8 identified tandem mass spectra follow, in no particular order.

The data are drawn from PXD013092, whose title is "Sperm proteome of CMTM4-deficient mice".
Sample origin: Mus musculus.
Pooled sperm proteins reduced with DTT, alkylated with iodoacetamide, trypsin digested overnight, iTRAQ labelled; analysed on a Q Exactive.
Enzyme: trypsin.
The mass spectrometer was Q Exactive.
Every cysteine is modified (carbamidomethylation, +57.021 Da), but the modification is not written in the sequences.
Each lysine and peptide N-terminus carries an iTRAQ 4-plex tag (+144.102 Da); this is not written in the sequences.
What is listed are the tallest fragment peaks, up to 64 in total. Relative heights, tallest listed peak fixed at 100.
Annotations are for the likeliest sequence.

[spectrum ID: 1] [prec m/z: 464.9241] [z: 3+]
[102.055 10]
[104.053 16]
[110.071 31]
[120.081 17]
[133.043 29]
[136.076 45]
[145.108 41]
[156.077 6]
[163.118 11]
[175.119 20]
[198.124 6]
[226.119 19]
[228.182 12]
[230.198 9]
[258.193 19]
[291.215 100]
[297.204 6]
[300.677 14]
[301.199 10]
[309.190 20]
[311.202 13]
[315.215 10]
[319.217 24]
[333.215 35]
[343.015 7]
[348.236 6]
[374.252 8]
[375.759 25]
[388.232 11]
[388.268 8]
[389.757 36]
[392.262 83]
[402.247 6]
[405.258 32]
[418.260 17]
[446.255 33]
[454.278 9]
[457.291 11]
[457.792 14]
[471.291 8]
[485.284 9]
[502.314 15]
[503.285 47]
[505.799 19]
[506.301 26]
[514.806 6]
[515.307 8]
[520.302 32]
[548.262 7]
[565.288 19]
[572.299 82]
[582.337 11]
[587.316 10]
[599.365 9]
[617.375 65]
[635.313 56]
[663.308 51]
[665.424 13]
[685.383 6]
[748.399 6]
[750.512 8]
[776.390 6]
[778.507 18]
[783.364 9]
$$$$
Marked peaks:
ion	m/z
imm. M	104.053
imm. C(cam)	133.043
intact tag	145.108
a1+	230.198
b1+	258.193
y1+	291.215
b2-H2O+	297.204
y4-NH3++	300.677
y4++	309.190
b2+	315.215
y2-H2O+	374.252
y2+	392.262
a3+	418.260
b3+	446.255
y3-H2O+	502.314
y4-H2O+	599.365
y4+	617.375
a5+	635.313
b5+	663.308
a6+	748.399
b6+	776.390
Suggested sequence: IGMGCLPQTK
Est. probability: 99%
Bonds covered: 7 of 9
Organism: Mus musculus

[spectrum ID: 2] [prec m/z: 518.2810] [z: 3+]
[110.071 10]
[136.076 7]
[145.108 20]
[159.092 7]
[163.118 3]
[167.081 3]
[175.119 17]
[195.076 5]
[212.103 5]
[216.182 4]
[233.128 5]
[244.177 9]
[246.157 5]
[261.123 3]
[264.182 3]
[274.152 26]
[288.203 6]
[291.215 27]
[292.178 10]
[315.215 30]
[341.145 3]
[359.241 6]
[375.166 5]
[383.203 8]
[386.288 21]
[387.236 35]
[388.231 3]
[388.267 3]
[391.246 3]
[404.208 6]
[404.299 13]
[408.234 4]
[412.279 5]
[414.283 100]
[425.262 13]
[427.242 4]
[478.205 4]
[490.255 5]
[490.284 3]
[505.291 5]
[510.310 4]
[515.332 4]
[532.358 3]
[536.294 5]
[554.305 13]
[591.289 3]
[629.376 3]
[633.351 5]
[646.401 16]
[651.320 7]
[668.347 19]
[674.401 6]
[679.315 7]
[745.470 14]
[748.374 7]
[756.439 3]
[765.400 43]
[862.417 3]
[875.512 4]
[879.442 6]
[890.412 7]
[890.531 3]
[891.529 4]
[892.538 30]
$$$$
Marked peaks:
ion	m/z
imm. H	110.071
imm. Y	136.076
intact tag	145.108
y1+	175.119
internal NP	212.103
a1+	216.182
internal PY-CO	233.128
b1+	244.177
internal PY	261.123
y2+	288.203
b2+	315.215
internal PNE	341.145
internal PYN	375.166
y6++	383.203
a3+	386.288
y3-NH3+	408.234
b3+	414.283
y3+	425.262
internal PNEH	478.205
y4-H2O+	536.294
y4+	554.305
internal PNEHL	591.289
a5+	646.401
y5-NH3+	651.320
y5+	668.347
b5+	674.401
y6-NH3+	748.374
y6+	765.400
y7-NH3+	862.417
y7+	879.442
Suggested sequence: VAVPYNPNEHLR
Est. probability: 99%
Bonds covered: 10 of 11

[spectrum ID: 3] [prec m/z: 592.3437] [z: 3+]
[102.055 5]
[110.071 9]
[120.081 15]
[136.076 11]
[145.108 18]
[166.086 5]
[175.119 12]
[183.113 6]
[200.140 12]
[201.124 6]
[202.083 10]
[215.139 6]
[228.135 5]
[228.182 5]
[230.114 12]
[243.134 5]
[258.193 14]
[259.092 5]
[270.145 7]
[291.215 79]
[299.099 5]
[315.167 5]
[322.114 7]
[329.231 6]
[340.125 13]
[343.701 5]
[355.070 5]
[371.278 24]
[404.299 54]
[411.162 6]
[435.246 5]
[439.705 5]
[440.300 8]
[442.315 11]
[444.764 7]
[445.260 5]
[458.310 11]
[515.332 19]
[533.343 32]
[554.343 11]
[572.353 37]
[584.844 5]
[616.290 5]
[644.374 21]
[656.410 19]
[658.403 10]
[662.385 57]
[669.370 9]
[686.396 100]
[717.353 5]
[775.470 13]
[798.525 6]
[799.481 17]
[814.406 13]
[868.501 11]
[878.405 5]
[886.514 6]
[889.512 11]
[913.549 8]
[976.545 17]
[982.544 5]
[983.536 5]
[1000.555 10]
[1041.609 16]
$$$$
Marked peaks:
ion	m/z
imm. E	102.055
intact tag	145.108
internal IS-H2O	183.113
internal NL-CO	200.140
internal IS	201.124
internal SN	202.083
internal IE-CO	215.139
internal NL	228.135
internal IE	243.134
b1+	258.193
internal EE	259.092
y1+	291.215
internal ISN	315.167
b2+	371.278
y2+	404.299
b3-H2O+	440.300
y6++	445.260
b3+	458.310
y3-H2O+	515.332
y3+	533.343
b4-H2O+	554.343
b4+	572.353
y4-H2O+	644.374
a5+	658.403
y4+	662.385
b5-NH3+	669.370
b5+	686.396
y5+	775.470
b6+	799.481
b7-H2O+	868.501
b7+	886.514
y6+	889.512
y7+	976.545
b8-H2O+	982.544
b8-NH3+	983.536
b8+	1000.555
Suggested sequence: IISNNLSNIEELK
Est. probability: 99%
Bonds covered: 12 of 12
Organism: Mus musculus

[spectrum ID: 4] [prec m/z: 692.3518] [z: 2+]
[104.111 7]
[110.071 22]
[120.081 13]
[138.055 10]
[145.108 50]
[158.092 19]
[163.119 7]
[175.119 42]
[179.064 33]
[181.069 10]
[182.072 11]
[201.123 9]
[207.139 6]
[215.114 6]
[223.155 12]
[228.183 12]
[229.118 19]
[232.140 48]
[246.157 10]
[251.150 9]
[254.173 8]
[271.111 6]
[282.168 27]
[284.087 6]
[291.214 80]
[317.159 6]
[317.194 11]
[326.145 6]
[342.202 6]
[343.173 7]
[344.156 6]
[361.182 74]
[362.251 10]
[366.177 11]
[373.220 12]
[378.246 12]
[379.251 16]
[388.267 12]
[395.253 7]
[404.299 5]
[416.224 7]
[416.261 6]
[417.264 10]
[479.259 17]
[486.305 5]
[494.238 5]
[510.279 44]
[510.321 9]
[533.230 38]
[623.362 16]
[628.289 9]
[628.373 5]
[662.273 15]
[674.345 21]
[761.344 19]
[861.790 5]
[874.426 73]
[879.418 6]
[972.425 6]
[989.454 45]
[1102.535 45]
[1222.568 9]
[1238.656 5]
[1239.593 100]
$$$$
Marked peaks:
ion	m/z
imm. H	110.071
intact tag	145.108
y1-NH3+	158.092
y1+	175.119
internal ID-CO	201.123
y2-NH3+	215.114
internal ID	229.118
y2+	232.140
a1+	254.173
b1+	282.168
internal IDL	342.202
y3-H2O+	343.173
y3-NH3+	344.156
y3+	361.182
b2+	395.253
b3+	510.279
y5+	533.230
b4+	623.362
y6+	662.273
y7+	761.344
y8+	874.426
y9-NH3+	972.425
y9+	989.454
y10+	1102.535
Suggested sequence: HIDLVEGDEGR
Est. probability: 99%
Bonds covered: 9 of 10
Organism: Mus musculus

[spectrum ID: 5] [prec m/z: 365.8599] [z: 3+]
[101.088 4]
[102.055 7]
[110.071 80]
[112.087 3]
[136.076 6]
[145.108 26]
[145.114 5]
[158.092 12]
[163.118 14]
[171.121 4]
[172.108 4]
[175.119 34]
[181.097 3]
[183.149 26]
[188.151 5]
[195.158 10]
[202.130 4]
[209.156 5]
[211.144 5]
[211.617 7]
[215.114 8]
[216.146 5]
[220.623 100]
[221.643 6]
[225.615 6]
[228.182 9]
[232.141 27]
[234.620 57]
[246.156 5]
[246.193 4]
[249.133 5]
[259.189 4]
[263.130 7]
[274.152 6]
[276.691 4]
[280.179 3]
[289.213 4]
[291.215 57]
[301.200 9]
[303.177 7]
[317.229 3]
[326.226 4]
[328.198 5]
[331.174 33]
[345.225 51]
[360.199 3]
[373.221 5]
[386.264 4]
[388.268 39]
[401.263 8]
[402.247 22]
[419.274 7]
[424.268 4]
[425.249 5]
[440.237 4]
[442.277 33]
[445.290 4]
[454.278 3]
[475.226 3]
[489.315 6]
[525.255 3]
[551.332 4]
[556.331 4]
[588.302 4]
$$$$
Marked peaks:
ion	m/z
imm. E	102.055
imm. H	110.071
imm. R-NH3	112.087
intact tag	145.108
y1-NH3+	158.092
y1+	175.119
internal PI-CO	183.149
a1+	188.151
internal PI	211.144
y2-NH3+	215.114
b1+	216.146
y4++	221.643
b3-H2O++	225.615
y2+	232.141
b3++	234.620
b4++	263.130
a2+	303.177
y3-NH3+	328.198
b2+	331.174
y3+	345.225
y4-H2O+	424.268
y4-NH3+	425.249
a3+	440.237
y4+	442.277
b4+	525.255
Suggested sequence: ADHGEPIGR
Est. probability: 99%
Bonds covered: 8 of 8
Organism: Mus musculus

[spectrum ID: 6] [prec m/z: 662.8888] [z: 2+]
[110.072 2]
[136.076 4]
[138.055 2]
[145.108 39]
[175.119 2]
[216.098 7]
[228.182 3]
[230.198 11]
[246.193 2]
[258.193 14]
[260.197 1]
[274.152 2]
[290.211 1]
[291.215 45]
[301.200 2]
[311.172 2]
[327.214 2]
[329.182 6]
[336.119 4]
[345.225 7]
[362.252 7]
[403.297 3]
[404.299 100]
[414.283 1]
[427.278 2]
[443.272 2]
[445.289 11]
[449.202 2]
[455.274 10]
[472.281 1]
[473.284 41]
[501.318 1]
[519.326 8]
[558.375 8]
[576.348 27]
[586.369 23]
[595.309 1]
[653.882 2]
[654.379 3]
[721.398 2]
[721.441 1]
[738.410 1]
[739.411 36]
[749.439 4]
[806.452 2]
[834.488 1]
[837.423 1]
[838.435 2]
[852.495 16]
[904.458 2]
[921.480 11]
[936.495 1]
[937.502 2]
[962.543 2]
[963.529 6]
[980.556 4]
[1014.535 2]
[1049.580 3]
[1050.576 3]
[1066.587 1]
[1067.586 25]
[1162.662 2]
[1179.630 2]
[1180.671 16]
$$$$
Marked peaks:
ion	m/z
imm. Y	136.076
intact tag	145.108
internal SQ	216.098
a1+	230.198
b1+	258.193
y1+	291.215
internal SQL-H2O	311.172
b2-H2O+	327.214
internal SQL	329.182
internal YGD	336.119
b2+	345.225
y2+	404.299
a3+	445.289
internal LYGD	449.202
b3-H2O+	455.274
b3+	473.284
y3-H2O+	501.318
y3+	519.326
a4+	558.375
y4+	576.348
b4+	586.369
precursor-H2O++	653.882
precursor-NH3++	654.379
y5-H2O+	721.398
a5+	721.441
y5+	739.411
b5+	749.439
b6+	806.452
y6-H2O+	834.488
y6+	852.495
b7-NH3+	904.458
b7+	921.480
y7-H2O+	962.543
y7-NH3+	963.529
y7+	980.556
y8-H2O+	1049.580
y8-H2O+ 13C	1050.576
y8+	1067.586
Suggested sequence: ISQLYGDLK
Est. probability: 99%
Bonds covered: 8 of 8
Organism: Mus musculus

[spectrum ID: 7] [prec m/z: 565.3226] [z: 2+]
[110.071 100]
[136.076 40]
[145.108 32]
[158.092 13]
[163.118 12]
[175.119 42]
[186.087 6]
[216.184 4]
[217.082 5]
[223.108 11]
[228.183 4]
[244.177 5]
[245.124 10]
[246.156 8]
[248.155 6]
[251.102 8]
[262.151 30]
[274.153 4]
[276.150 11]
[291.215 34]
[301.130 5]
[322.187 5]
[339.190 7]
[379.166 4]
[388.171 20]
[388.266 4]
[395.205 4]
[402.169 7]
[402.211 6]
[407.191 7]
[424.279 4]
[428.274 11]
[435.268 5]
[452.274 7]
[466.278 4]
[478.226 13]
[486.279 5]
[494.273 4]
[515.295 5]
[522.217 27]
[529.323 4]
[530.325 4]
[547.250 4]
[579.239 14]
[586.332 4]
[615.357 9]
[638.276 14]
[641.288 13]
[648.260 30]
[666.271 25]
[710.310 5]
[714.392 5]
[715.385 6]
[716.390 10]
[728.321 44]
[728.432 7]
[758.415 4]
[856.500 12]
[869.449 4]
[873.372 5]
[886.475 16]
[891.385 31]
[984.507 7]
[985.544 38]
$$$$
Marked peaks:
ion	m/z
intact tag	145.108
y1-NH3+	158.092
y1+	175.119
y2+	246.156
b1+	274.153
b2+	402.211
b3+	515.295
b4+	586.332
y6+	615.357
b5+	714.392
y8+	856.500
Suggested sequence: EQLAQAVAR
Est. probability: 90%
Bonds covered: 7 of 8
Organism: Mus musculus

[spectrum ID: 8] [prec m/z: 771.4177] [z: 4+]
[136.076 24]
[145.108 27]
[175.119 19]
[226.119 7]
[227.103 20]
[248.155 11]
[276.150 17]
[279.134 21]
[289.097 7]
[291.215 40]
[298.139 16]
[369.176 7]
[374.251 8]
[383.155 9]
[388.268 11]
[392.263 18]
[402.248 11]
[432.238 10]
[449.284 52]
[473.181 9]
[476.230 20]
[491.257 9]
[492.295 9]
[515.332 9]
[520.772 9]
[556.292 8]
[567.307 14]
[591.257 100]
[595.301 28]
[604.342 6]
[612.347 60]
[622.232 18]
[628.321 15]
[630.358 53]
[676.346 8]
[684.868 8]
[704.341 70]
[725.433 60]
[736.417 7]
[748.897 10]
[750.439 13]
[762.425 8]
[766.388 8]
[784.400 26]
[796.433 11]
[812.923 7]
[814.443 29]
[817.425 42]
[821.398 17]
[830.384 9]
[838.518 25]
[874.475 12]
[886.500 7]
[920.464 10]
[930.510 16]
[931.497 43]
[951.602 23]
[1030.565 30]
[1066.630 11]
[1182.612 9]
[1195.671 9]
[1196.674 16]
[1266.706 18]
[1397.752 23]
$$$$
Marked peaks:
ion	m/z
imm. Y	136.076
intact tag	145.108
y1+	175.119
b8++	628.321
b9-NH3++	676.346
b9++	684.868
b10++	748.897
b11++	812.923
y10+	1196.674
Suggested sequence: EQPEKEPELQQYVPQLQNNTILR
Est. probability: 90%
Bonds covered: 6 of 22
Organism: Mus musculus